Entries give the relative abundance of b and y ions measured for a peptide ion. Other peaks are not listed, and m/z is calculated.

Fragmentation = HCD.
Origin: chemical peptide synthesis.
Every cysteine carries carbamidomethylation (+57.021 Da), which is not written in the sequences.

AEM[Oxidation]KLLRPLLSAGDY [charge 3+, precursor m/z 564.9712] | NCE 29
[182.081, 70] <y1>,
[201.087, 4] <b2>,
[297.108, 16] <y2>,
[348.122, 5] <b3>,
[354.130, 2] <y3>,
[425.167, 1] <y4>,
[429.747, 2] <b7++>,
[476.217, 2] <b4>,
[478.273, 1] <b8++>,
[512.199, 1] <y5>,
[534.815, 6] <b9++>,
[589.301, 4] <b5>,
[591.357, 16] <b10++>,
[634.873, 21] <b11++>,
[670.392, 14] <b12++>,
[698.903, 19] <b13++>,
[702.385, 3] <b6>,
[756.416, 100] <b14++>,
[858.487, 5] <b7>,
[1068.623, 2] <b9>,
[1181.708, 2] <b10>

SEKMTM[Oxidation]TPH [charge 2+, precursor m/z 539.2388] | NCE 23
[156.077, 52] <y1>,
[217.082, 25] <b2>,
[253.130, 81] <y2>,
[345.177, 17] <b3>,
[354.177, 14] <y3>,
[413.178, 12] <b7++>,
[431.202, 100] <y7++>,
[602.260, 38] <y5>,
[733.301, 65] <y6>,
[825.348, 26] <b7>,
[861.396, 23] <y7>

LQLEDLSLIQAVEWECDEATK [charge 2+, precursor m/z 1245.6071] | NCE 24
[147.113, 6] <y1>,
[242.150, 33] <b2>,
[248.160, 12] <y2>,
[319.198, 16] <y3>,
[355.234, 14] <b3>,
[448.240, 8] <y4>,
[484.277, 15] <b4>,
[563.267, 10] <y5>,
[599.304, 20] <b5>,
[712.388, 23] <b6>,
[723.298, 33] <y6>,
[799.420, 26] <b7>,
[852.340, 37] <y7>,
[912.504, 47] <b8>,
[1025.588, 56] <b9>,
[1038.420, 57] <y8>,
[1125.036, 8] <y19++>,
[1153.646, 15] <b10>,
[1167.462, 84] <y9>,
[1224.683, 28] <b11>,
[1266.531, 58] <y10>,
[1323.752, 22] <b12>,
[1337.568, 73] <y11>,
[1452.794, 10] <b13>,
[1465.626, 100] <y12>,
[1578.710, 71] <y13>,
[1638.874, 4] <b14>,
[1691.795, 25] <y14>,
[1778.827, 36] <y15>,
[1891.911, 5] <y16>

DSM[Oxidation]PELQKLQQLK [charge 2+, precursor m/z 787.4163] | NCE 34
[147.113, 37] <y1>,
[203.066, 27] <b2>,
[260.197, 33] <y2>,
[350.102, 44] <b3>,
[379.250, 1] <y6++>,
[388.255, 19] <y3>,
[443.279, 1] <y7++>,
[447.154, 2] <b4>,
[499.821, 7] <y8++>,
[516.314, 24] <y4>,
[529.763, 1] <b9++>,
[564.343, 7] <y9++>,
[576.197, 9] <b5>,
[593.792, 1] <b10++>,
[612.869, 100] <y10++>,
[629.398, 37] <y5>,
[657.822, 1] <b11++>,
[686.387, 9] <y11++>,
[689.281, 5] <b6>,
[729.903, 6] <y12++>,
[757.493, 32] <y6>,
[817.340, 2] <b7>,
[885.552, 22] <y7>,
[998.636, 24] <y8>,
[1058.519, 3] <b9>,
[1127.678, 9] <y9>,
[1186.577, 3] <b10>,
[1224.731, 54] <y10>,
[1314.636, 1] <b11>

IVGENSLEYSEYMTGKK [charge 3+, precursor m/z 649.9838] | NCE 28
[147.113, 17] <y1>,
[213.160, 23] <b2>,
[270.181, 2] <b3>,
[332.229, 6] <y3>,
[433.277, 8] <y4>,
[564.317, 9] <y5>,
[600.299, 5] <b6>,
[674.826, 6] <y11++>,
[718.342, 9] <y12++>,
[727.381, 9] <y6>,
[775.364, 16] <y13++>,
[839.885, 5] <y14++>,
[856.423, 9] <y7>,
[868.396, 100] <y15++>,
[917.930, 31] <y16++>,
[943.455, 20] <y8>,
[1106.519, 28] <y9>,
[1235.561, 27] <y10>,
[1348.645, 8] <y11>,
[1435.677, 6] <y12>

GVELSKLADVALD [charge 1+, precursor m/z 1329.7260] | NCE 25
[399.224, 9] <b4>,
[486.256, 10] <b5>,
[614.351, 21] <b6>,
[727.435, 43] <b7>,
[798.472, 39] <b8>,
[913.499, 60] <b9>,
[931.509, 9] <y9>,
[1012.567, 100] <b10>,
[1083.604, 63] <b11>,
[1196.688, 86] <b12>

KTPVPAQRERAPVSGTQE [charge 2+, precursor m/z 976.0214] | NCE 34
[230.150, 15] <b2>,
[426.271, 15] <b4>,
[521.220, 10] <y5>,
[717.341, 24] <y7>,
[763.390, 43] <y14++>,
[788.378, 17] <y8>,
[861.450, 100] <y16++>,
[902.495, 35] <b17++>,
[944.480, 30] <y9>,
[1007.563, 11] <b9>,
[1073.522, 13] <y10>

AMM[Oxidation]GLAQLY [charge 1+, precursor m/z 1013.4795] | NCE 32
[182.081, 35] <y1>,
[203.085, 20] <b2>,
[295.165, 19] <y2>,
[350.120, 47] <b3>,
[407.142, 100] <b4>,
[423.224, 7] <y3>,
[520.226, 69] <b5>,
[591.263, 44] <b6>,
[719.321, 17] <b7>,
[832.406, 6] <b8>

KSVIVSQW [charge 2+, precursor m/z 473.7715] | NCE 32
[205.097, 100] <y1>,
[216.134, 8] <b2>,
[264.181, 1] <b5++>,
[307.697, 3] <b6++>,
[315.203, 21] <b3>,
[333.156, 11] <y2>,
[420.188, 8] <y3>,
[428.287, 65] <b4>,
[519.256, 2] <y4>,
[527.355, 70] <b5>,
[614.387, 22] <b6>,
[742.446, 37] <b7>

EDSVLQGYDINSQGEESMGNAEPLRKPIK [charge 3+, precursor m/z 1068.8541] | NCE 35
[147.113, 15] <y1>,
[245.077, 27] <b2>,
[332.109, 66] <b3>,
[357.250, 37] <y3>,
[431.177, 16] <b4>,
[485.345, 11] <y4>,
[851.583, 100] <y7>,
[878.457, 13] <y16++>,
[980.625, 22] <y8>,
[986.002, 24] <y18++>,
[1043.023, 30] <y19++>,
[1099.565, 27] <y20++>,
[1157.079, 30] <y21++>,
[1222.727, 28] <y11>,
[1267.121, 43] <y23++>,
[1353.767, 16] <y12>,
[1387.693, 19] <y25++>,
[1440.799, 25] <y13>,
[1569.842, 18] <y14>,
[1755.906, 21] <y16>

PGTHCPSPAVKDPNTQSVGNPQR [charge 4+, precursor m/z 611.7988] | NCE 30
[155.081, 6] <b2>,
[175.119, 6] <y1>,
[200.619, 5] <y3++>,
[256.129, 3] <b3>,
[257.640, 3] <y4++>,
[277.113, 7] <b5++>,
[325.639, 4] <b6++>,
[335.685, 2] <y6++>,
[369.155, 37] <b7++>,
[393.188, 6] <b4>,
[400.230, 25] <y3>,
[417.682, 5] <b8++>,
[453.200, 14] <b9++>,
[486.898, 4] <b14+++>,
[502.735, 3] <b10++>,
[514.273, 13] <y4>,
[520.581, 9] <b15+++>,
[553.219, 18] <b5>,
[563.267, 6] <b16+++>,
[566.782, 2] <b11++>,
[571.295, 100] <y5>,
[592.277, 11] <b17+++>,
[599.302, 4] <y11++>,
[624.296, 15] <b12++>,
[625.300, 4] <b18+++>,
[670.363, 26] <y6>,
[720.863, 5] <y13++>,
[729.843, 17] <b14++>,
[737.304, 15] <b7>,
[757.395, 78] <y7>,
[770.397, 6] <y14++>,
[780.367, 13] <b15++>,
[844.396, 6] <b16++>,
[854.442, 21] <y16++>,
[885.454, 6] <y8>,
[887.912, 11] <b17++>,
[905.393, 5] <b9>,
[1004.462, 7] <b10>,
[1197.597, 4] <y11>

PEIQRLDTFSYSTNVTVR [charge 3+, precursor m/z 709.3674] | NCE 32
[175.119, 16] <y1>,
[227.103, 45] <b2>,
[274.187, 5] <y2>,
[312.677, 3] <b5++>,
[340.187, 7] <b3>,
[345.201, 1] <y6++>,
[369.219, 2] <b6++>,
[375.235, 24] <y3>,
[426.732, 22] <b7++>,
[468.245, 16] <b4>,
[474.303, 16] <y4>,
[477.256, 19] <b8++>,
[550.790, 9] <b9++>,
[588.346, 33] <y5>,
[594.306, 17] <b10++>,
[624.346, 7] <b5>,
[675.838, 1] <b11++>,
[689.394, 50] <y6>,
[719.354, 1] <b12++>,
[737.430, 4] <b6>,
[751.878, 2] <y13++>,
[776.426, 100] <y7>,
[829.928, 4] <y14++>,
[852.457, 22] <b7>,
[876.434, 1] <b15++>,
[893.958, 12] <y15++>,
[939.489, 48] <y8>,
[950.500, 44] <y16++>,
[953.505, 22] <b8>,
[1015.021, 33] <y17++>,
[1026.521, 45] <y9>,
[1100.573, 12] <b9>,
[1173.590, 6] <y10>,
[1187.605, 17] <b10>,
[1274.638, 6] <y11>,
[1350.669, 3] <b11>

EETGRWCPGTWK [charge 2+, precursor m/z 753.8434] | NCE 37
[147.113, 100] <y1>,
[259.092, 23] <b2>,
[333.192, 86] <y2>,
[434.240, 17] <y3>,
[491.261, 10] <y4>,
[573.263, 46] <b5>,
[574.277, 12] <y9++>,
[588.314, 55] <y5>,
[624.801, 8] <y10++>,
[759.342, 24] <b6>,
[919.373, 60] <b7>,
[934.424, 8] <y7>,
[1073.447, 40] <b9>,
[1090.525, 5] <y8>,
[1174.495, 48] <b10>,
[1248.594, 11] <y10>,
[1360.574, 12] <b11>,
[1377.637, 6] <y11>